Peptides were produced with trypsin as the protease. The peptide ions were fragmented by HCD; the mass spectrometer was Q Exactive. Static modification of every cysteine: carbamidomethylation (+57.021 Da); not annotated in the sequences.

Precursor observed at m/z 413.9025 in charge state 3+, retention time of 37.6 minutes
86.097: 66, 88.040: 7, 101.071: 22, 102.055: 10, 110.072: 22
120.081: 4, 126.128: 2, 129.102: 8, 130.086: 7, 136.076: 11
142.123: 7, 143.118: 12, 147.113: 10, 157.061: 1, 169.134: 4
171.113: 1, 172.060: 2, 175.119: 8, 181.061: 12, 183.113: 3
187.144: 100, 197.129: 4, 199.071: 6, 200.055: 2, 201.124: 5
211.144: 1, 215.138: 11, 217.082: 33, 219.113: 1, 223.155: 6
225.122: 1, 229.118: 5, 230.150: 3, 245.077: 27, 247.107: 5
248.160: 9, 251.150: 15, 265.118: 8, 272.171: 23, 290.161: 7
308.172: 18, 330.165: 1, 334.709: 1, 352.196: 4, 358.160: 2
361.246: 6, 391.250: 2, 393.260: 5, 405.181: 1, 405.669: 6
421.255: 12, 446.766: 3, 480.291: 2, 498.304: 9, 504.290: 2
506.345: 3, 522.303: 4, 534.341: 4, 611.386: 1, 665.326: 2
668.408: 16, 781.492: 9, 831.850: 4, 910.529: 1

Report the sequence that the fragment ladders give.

Precursor neutral mass is 1238.686 Da (m/z 413.9025, charge state 3+).

The y-ion series, read from the C-terminus, with a start of 19.018 (water plus a proton):
y1 147.113: +128.095 = K
y2 248.160: +101.047 = T
y3 361.246: +113.086 = L/I
y4 498.304: +137.058 = H
y5 611.386: +113.082 = L/I
y6 668.408: +57.022 = G
y7 781.492: +113.084 = L/I
y8 910.529: +129.037 = E
From the last y ion to the intact peptide (MH+): 329.16 = a stretch of undetermined residues

b ladder from the N-terminus, baseline proton = 1.007:
b2 215.138: +214.131 = maybe L/I + T; order not shown
b3 330.165: +115.027 = D

From these steps alone: <gap 214.131>DELGLHLTK. Read L as L or I.

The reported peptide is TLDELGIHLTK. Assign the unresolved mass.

214.131 = TL (calculated 214.132)
Peptide mass: 1238.687 Da (calculated).

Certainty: 0.99
Matched peaks: Imm-L/I = 86.097; Imm-D = 88.040; Imm-E = 102.055; Imm-H = 110.072; y(1)-H2O = 129.102; y(1)-NH3 = 130.086; internal LG-CO = 143.118; y(1) = 147.113; internal LG = 171.113; a(2) = 187.144; b(2)-H2O = 197.129; internal LD-CO = 201.124; b(2) = 215.138; internal DE-CO = 217.082; internal IH-CO = 223.155; internal LD = 229.118; y(2)-H2O = 230.150; internal DE = 245.077; y(2) = 248.160; internal IH = 251.150; internal GIH = 308.172; b(3) = 330.165; y(6)++ = 334.709; internal HLT = 352.196; internal LDE = 358.160; y(3) = 361.246; y(7)++ = 391.250; internal LGIH = 421.255; y(8)-H2O++ = 446.766; y(4)-H2O = 480.291; y(4) = 498.304; y(5) = 611.386; y(6) = 668.408; y(7) = 781.492; y(8) = 910.529